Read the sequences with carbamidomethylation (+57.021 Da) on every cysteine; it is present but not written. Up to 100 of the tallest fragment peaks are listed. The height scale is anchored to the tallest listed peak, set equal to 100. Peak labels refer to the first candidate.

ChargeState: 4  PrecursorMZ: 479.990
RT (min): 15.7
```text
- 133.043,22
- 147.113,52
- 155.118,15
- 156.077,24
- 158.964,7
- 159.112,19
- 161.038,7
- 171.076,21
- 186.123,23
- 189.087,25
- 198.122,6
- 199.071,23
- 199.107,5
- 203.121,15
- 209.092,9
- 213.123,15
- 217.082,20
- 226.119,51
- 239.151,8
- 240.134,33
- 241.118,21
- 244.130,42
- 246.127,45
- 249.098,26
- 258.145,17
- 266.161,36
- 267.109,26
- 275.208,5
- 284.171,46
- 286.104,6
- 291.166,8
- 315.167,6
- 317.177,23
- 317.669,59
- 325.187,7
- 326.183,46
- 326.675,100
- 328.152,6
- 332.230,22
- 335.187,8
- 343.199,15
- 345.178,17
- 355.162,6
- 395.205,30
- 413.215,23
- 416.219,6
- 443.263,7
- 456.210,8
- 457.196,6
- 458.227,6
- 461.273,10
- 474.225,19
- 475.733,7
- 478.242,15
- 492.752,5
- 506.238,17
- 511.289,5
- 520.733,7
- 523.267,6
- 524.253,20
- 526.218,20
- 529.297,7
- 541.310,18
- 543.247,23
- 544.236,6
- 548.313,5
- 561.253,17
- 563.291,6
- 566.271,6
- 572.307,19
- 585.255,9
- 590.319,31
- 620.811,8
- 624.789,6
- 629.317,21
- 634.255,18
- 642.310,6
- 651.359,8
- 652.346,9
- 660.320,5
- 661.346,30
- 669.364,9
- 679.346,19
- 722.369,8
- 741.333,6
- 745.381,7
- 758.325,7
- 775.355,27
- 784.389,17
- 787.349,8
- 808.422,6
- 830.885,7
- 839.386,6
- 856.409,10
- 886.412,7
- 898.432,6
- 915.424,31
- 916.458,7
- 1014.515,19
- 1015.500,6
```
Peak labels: 147.113 (y1 +K) | 284.171 (y2 +H) | 413.215 (y3 +E) | 541.310 (y4 +K) | 669.364 (y5 +Q) | 335.187 (y5^2+) | 784.389 (y6 +D) | 915.424 (y7 +M) | 458.227 (y7^2+) | 1014.515 (y8 +V) | 629.317 (y10^2+ +DK) | 722.369 (y12^2+ +SV) | 258.145 (b2 +KE) | 345.178 (b3 +S) | 474.225 (b4 +E) | 561.253 (b5 +S) | 660.320 (b6 +V) | 775.355 (b7 +D) | 624.789 (b11^2+) | 266.161 (y2-H2O) | 395.205 (y3-H2O) | 651.359 (y5-H2O) | 652.346 (y5-NH3) | 326.183 (y5-H2O^2+) | 326.675 (y5-NH3^2+) | 563.291 (y9-NH3^2+) | 620.811 (y10-NH3^2+) | 240.134 (b2-H2O) | 241.118 (b2-NH3) | 328.152 (b3-NH3) | 456.210 (b4-H2O) | 457.196 (b4-NH3) | 543.247 (b5-H2O) | 642.310 (b6-H2O) | 758.325 (b7-NH3) | 886.412 (b8-NH3) | 492.752 (b9-H2O^2+) | 317.177 (a3) | 475.733 (prec-NH3^4+) | 189.087 (int. ES-CO) | 199.071 (int. ES-H2O) | 217.082 (int. ES) | 244.130 (int. DK) | 249.098 (int. EH-H2O) | 267.109 (int. EH) | 343.199 (int. VDK) | 523.267 (int. QKEH)
Call: KESESVDKVMDQKEHK (high)
Modifications: none
Share of listed intensity explained: 56%
Backbone bonds with an ion: 14 of 15
Species: Homo sapiens
Observed mass: 1915.931 Da

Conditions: Sampled organism(s): Homo sapiens. The sample: material: lung tissue; clinical group: lung squamous cell carcinoma tumor; method: label-free LC-MS/MS, Q Exactive, basic reversed-phase fractionation; fraction: bRPLC fraction 10. The method of fragmentation was HCD.